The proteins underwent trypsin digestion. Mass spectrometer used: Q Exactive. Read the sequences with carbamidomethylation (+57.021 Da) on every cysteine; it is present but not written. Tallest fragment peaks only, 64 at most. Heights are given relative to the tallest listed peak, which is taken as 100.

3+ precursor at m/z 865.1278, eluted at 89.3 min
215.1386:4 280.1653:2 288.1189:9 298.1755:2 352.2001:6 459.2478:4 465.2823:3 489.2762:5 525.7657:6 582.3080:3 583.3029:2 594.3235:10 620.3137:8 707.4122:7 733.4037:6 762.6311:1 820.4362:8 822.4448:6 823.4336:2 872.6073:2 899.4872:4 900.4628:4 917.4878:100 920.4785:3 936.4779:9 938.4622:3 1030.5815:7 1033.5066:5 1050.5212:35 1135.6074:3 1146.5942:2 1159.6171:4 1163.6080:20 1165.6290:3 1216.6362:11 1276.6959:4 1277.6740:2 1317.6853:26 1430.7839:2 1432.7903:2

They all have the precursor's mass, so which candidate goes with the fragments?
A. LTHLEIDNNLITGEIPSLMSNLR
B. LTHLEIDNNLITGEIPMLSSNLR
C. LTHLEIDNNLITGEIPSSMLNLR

Candidate A. Count of matched b and y ions: 23 for A, 21 for B and 21 for C.

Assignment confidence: confident, 99%
Assigned peaks: 489.2762 (y4), 620.3137 (y5), 733.4037 (y6), 820.4362 (y7), 917.4878 (y8), 459.2478 (y8++), 1030.5815 (y9), 1159.6171 (y10), 1216.6362 (y11), 1317.6853 (y12), 1430.7839 (y13), 215.1386 (b2), 352.2001 (b3), 465.2823 (b4), 594.3235 (b5), 707.4122 (b6), 822.4448 (b7), 936.4779 (b8), 1050.5212 (b9), 525.7657 (b9++), 1163.6080 (b10), 582.3080 (b10++), 1276.6959 (b11), 899.4872 (y8-H2O), 900.4628 (y8-NH3), 1033.5066 (b9-NH3), 1146.5942 (b10-NH3), 1135.6074 (a10), 280.1653 (int IPS-H2O), 288.1189 (int TGE), 298.1755 (int IPS)